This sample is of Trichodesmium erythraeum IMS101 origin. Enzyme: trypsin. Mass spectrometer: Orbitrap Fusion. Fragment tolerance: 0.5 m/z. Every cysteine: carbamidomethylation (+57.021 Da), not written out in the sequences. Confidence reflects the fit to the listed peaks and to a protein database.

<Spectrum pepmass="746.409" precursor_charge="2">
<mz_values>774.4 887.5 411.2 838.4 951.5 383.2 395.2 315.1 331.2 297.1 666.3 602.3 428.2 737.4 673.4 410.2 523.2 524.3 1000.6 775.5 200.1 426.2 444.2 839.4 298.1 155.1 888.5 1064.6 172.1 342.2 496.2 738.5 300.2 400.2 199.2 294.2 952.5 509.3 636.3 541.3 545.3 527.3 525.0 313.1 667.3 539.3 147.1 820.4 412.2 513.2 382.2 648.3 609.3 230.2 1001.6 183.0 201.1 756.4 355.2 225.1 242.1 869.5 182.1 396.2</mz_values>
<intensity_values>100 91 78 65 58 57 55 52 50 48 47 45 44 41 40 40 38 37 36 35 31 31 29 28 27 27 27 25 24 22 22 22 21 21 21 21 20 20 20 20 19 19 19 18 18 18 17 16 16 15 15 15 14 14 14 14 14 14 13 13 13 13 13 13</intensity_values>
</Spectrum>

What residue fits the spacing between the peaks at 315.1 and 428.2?
Spacing 113.1 -> leucine or isoleucine (L/I), residue mass 113.1.

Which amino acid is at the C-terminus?
The residue is lysine (K).

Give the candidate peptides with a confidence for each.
{"QADLLITAGTITM(+15.99)K": 0.99}

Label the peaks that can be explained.
b4-NH3 at 411.2; y8 at 838.4; y9 at 951.5; y3 at 395.2; b3 at 315.1; b3-H2O at 297.1; y6 at 666.3; b4 at 428.2; b4-H2O at 410.2; b5-H2O at 523.2; b2 at 200.1; y8 13C at 839.4; y10 at 1064.6; a2 at 172.1; a4 at 400.2; y2 at 294.2; y9 13C at 952.5; b6-H2O at 636.3; b5 at 541.3; y6 13C at 667.3; y1 at 147.1; y8-H2O at 820.4; b4-NH3 13C at 412.2; a5 at 513.2; y6-H2O at 648.3; y5 at 609.3; b2-NH3 at 183.0; b2-H2O at 182.1; y3 13C at 396.2

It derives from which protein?
NAD(P)H-quinone oxidoreductase subunit K (ndhK, Q10YT4), residues 83 to 96.

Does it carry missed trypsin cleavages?
None present.

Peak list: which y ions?
y1, y2, y3, y5, y6, y8, y9 and y10.